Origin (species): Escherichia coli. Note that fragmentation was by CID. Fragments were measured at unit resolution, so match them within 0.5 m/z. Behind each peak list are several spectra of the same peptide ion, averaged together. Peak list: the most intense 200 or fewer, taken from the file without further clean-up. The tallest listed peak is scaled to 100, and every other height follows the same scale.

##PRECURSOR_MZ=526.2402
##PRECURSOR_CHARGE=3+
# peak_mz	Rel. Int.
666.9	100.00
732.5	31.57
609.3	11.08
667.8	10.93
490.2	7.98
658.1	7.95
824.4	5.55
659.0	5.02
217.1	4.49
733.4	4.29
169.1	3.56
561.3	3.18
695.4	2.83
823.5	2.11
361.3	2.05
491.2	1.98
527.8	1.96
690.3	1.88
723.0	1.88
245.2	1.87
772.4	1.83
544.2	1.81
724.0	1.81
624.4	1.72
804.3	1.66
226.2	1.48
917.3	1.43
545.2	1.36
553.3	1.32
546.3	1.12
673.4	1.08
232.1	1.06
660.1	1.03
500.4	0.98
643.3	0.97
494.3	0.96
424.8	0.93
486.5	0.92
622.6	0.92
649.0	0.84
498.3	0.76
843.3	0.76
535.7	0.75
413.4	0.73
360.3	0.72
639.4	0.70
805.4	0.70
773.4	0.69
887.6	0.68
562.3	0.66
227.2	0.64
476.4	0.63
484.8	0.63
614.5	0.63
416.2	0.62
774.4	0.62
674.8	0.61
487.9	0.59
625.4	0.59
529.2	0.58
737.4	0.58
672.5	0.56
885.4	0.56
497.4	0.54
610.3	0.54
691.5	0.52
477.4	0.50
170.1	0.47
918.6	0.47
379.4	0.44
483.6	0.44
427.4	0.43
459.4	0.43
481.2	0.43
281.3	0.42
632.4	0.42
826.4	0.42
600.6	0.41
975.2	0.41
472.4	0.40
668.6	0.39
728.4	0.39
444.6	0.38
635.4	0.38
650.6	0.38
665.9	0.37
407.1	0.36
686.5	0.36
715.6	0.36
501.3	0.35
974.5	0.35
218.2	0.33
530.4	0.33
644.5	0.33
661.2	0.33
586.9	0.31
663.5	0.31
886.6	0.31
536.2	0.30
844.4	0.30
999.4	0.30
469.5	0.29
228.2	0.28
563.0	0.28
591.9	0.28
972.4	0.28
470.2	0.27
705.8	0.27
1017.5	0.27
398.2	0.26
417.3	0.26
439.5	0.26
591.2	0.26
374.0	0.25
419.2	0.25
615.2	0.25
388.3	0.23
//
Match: LMDYHLNEAEEGR, 0.99
Calculated mass: 1575.6988 Da
Share of listed intensity explained: 56%
From protein: Lipopolysaccharide assembly protein B (lapB, P0AB58)
Protein positions: 321-333
Taxon: Escherichia coli
Fragment annotation:
mz,ion
217.1,a2
361.3,y3
490.2,y4
491.2,y4 M+1
561.3,y5
562.3,y5 M+1
666.9,y11^2+
732.5,y12^2+